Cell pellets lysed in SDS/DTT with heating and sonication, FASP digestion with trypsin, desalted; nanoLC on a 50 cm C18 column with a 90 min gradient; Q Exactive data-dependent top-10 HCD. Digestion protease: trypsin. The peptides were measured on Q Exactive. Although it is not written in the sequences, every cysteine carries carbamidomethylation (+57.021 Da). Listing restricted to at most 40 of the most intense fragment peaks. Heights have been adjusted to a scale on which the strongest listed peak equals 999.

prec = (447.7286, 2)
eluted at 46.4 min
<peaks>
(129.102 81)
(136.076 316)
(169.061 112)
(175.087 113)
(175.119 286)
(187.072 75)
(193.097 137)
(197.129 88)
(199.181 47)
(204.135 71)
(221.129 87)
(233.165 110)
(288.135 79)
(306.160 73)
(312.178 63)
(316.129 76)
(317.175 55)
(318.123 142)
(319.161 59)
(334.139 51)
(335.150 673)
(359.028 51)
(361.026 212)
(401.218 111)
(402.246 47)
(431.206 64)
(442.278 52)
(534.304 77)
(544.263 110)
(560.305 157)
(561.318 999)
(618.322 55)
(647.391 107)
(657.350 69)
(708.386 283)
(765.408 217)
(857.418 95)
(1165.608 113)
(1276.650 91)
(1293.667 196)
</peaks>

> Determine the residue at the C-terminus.
Arginine, i.e. R.

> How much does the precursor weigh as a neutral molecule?
In daltons, 893.443, from (m/z − 1.00728) × 2.

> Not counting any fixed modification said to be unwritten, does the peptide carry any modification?
No modifications to list.

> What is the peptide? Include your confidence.
EGFLLCR, 99%

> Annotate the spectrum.
175.119 y1, 335.150 y2, 561.318 y4, 708.386 y5, 765.408 y6, 187.072 b2, 334.139 b3, 560.305 b5, 318.123 y2-NH3, 431.206 y3-NH3, 169.061 b2-H2O, 316.129 b3-H2O

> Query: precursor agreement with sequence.
Calculated m/z: 447.7287; error: -0.3 ppm.

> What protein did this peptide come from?
4Fe4S-binding SPASM domain-containing protein (TPHV1_230021, A0A0B7GTH2, Treponema phagedenis), residues 199 to 205 (not unique: other genes encoding it, 1).